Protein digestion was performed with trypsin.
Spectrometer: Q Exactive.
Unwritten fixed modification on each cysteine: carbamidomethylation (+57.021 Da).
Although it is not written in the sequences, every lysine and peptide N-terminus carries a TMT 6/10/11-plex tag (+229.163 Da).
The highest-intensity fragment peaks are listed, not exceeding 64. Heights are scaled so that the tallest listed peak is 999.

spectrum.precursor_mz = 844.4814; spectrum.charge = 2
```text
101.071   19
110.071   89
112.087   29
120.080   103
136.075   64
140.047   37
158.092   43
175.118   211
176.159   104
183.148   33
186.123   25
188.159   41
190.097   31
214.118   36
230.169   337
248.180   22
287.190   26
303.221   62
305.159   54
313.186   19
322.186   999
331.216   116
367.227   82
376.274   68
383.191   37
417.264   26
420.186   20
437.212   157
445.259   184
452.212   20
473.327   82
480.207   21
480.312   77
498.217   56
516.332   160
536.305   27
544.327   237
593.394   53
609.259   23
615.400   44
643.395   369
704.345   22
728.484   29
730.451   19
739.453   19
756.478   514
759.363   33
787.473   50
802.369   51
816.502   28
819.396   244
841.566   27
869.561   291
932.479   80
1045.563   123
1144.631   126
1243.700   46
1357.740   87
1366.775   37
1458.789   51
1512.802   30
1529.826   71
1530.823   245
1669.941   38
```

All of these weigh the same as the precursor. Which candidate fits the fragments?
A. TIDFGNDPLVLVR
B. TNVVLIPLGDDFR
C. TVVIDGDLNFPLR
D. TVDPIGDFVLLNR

Choice B (TNVVLIPLGDDFR).

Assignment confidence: 99%
Annotation: [(112.09, "imm(R-NH3)"), (120.08, "imm(F)"), (158.09, "y1-NH3"), (175.12, "y1"), (186.12, "int NV-CO"), (214.12, "int NV"), (230.17, "tag ion"), (303.22, "a1"), (305.16, "y2-NH3"), (313.19, "int NVV"), (322.19, "y2"), (331.22, "b1"), (383.19, "int PLGD"), (417.26, "a2"), (420.19, "y3-NH3"), (437.21, "y3"), (445.26, "b2"), (498.22, "int PLGDD"), (516.33, "a3"), (544.33, "b3"), (609.26, "y5"), (615.40, "a4"), (643.40, "b4"), (728.48, "a5"), (739.45, "b5-NH3"), (756.48, "b5"), (802.37, "y7-NH3"), (819.40, "y7"), (841.57, "a6"), (869.56, "b6"), (932.48, "y8"), (1045.56, "y9"), (1144.63, "y10"), (1243.70, "y11"), (1357.74, "y12"), (1366.78, "b11")]